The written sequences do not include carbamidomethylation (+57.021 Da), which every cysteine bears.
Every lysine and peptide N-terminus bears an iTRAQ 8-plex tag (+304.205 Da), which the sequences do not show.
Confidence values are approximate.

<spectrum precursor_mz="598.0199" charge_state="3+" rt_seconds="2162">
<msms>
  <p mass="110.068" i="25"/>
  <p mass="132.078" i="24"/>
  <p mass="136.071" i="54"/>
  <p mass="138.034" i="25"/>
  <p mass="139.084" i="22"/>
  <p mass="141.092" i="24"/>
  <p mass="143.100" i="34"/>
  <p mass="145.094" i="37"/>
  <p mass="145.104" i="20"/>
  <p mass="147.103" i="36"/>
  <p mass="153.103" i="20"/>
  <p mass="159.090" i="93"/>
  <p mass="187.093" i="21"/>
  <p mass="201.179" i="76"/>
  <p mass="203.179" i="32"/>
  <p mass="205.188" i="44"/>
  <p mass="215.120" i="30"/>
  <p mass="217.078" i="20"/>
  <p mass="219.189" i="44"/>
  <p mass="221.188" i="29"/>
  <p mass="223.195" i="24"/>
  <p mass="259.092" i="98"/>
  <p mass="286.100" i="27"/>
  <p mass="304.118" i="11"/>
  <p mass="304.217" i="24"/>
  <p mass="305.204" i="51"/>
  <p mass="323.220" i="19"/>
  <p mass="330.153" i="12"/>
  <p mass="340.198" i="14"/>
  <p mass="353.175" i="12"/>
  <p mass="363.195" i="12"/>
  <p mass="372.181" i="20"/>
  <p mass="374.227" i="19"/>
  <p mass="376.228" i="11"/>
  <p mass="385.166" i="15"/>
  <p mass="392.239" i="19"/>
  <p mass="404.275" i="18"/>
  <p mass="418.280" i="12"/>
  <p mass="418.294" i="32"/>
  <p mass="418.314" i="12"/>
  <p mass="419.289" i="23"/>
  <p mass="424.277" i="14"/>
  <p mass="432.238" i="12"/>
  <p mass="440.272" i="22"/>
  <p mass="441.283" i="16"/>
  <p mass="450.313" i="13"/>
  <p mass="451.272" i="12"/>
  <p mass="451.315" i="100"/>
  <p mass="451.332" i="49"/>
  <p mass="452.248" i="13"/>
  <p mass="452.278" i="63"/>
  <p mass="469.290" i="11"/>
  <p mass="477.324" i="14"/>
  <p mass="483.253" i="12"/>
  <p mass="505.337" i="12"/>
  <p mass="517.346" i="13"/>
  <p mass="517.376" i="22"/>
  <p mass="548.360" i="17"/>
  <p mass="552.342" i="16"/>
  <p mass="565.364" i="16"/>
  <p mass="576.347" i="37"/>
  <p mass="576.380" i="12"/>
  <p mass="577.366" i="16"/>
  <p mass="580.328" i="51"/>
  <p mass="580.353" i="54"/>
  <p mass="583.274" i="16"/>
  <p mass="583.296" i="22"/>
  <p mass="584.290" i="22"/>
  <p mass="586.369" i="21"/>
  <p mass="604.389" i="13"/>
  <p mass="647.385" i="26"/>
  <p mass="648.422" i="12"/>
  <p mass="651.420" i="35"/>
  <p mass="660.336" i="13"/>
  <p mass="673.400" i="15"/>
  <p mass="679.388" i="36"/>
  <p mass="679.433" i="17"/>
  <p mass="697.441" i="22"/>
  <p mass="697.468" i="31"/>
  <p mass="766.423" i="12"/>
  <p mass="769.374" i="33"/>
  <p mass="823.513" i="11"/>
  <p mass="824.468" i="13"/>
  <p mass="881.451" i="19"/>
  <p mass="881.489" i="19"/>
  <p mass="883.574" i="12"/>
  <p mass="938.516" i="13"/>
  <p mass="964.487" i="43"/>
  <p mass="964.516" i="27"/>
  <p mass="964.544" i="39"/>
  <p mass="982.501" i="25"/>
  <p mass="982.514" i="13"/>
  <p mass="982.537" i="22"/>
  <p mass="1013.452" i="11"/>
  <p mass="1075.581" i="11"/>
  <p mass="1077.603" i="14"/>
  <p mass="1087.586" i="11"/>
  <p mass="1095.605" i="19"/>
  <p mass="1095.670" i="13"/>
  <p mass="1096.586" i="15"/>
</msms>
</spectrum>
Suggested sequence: FQVSDTLVFK (confidence 90%)
Elemental formula: C70[13C]14H134N18[15N]2O22
Share of listed intensity explained: 13%
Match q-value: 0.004
What each peak is:
451.32: y(1)
697.47: y(3)
452.28: b(1)
881.45: b(5)
982.51: b(6)
1095.61: b(7)
964.52: b(6)-H2O
1077.60: b(7)-H2O
552.34: a(2)
651.42: a(3)

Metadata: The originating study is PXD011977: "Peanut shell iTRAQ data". Sample source (organism): Arachis hypogaea. The sample: run type: fraction series; material: shell; extract: high-pH reversed-phase peptide fraction; itraq channels: mixed treatment conditions. The sample was digested using trypsin. Acquisition was done on TripleTOF 5600.